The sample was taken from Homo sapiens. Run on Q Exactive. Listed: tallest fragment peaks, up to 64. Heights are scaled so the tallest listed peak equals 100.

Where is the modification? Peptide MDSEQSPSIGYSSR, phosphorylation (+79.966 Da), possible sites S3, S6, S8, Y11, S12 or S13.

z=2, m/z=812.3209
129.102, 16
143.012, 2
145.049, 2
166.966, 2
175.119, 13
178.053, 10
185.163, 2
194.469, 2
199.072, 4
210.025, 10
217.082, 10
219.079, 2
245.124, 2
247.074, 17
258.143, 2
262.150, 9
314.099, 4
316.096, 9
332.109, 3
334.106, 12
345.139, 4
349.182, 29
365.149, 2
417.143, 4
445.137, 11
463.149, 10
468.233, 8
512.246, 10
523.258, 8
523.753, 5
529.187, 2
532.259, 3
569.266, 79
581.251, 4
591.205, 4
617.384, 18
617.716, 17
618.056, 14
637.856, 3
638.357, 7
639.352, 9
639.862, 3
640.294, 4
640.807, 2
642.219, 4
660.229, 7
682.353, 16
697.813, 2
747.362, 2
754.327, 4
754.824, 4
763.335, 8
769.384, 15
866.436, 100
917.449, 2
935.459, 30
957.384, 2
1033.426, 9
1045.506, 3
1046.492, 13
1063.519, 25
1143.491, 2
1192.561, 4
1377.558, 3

Compatible with y7 at 769.384 and y8 at 866.436: S6. Not compatible: S8. What is seen for b3 at 334.106, b4 at 463.149 and y9 at 1033.426 fits S6 and does not fit S3. Compatible with y5 at 569.266, y6 at 682.353 and y8 at 866.436: S6. Not compatible: Y11. The peptide is MDSEQS[+79.9663]PSIGYSSR; the site is S6.

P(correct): 0.99
Annotated peaks: 175.119 -> y1, 199.072 -> SE-H2O internal, 217.082 -> SE internal, 219.079 -> a2, 245.124 -> y2-NH3, 247.074 -> b2, 258.143 -> SIG internal, 262.150 -> y2, 314.099 -> DSE-H2O internal, 316.096 -> b3-H2O, 332.109 -> DSE internal, 334.106 -> b3, 345.139 -> SEQ internal, 349.182 -> y3, 445.137 -> b4-H2O, 463.149 -> b4, 468.233 -> y9-H3PO4++, 512.246 -> y4, 532.259 -> y10-H3PO4++, 569.266 -> y5, 581.251 -> y10++, 591.205 -> b5, 640.294 -> y12-H3PO4++, 660.229 -> b6-H3PO4, 682.353 -> y6, 697.813 -> y13-H3PO4++, 763.335 -> prec-H3PO4++, 769.384 -> y7, 866.436 -> y8, 935.459 -> y9-H3PO4, 1033.426 -> y9, 1063.519 -> y10-H3PO4, 1143.491 -> y10-H2O, 1192.561 -> y11-H3PO4, 1377.558 -> y12